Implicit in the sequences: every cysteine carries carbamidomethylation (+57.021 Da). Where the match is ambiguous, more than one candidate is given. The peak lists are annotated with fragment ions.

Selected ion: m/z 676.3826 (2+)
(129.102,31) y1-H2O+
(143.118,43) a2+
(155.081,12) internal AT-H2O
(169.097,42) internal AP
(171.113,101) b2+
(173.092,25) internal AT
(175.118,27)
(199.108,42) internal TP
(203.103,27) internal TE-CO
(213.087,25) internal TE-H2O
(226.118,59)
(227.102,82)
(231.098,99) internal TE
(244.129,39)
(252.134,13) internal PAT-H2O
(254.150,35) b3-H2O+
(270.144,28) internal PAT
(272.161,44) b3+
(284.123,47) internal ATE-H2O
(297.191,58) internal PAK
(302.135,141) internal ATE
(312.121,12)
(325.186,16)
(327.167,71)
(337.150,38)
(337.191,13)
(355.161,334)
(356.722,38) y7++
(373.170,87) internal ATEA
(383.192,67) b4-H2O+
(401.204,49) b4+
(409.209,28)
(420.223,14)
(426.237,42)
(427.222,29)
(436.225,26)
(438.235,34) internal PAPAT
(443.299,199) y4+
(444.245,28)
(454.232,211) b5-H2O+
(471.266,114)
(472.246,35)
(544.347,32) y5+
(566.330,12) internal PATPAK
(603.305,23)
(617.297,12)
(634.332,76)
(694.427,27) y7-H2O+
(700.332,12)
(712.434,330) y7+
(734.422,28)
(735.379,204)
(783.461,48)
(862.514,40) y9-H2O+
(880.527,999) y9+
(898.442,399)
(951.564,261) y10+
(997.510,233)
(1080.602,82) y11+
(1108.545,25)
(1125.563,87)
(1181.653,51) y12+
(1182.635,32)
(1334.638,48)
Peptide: VATEAPAPATPAKK - high, 99%
Mods: none | Mass error: -0.1 ppm | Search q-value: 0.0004 | Neutral mass: 1350.751 Da

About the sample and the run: Organisms in this study: Spodoptera frugiperda and Trichoplusia ni. Recorded for this sample: strain: High Five; material: cells; extract: tryptic peptides, high pH reversed-phase prefractionated; method: MaxQuant Andromeda peak list, HCD FTMS. Digestion enzyme: trypsin. The peak lists were processed by MaxQuant, which moves fragments of known charge to their 1+ m/z.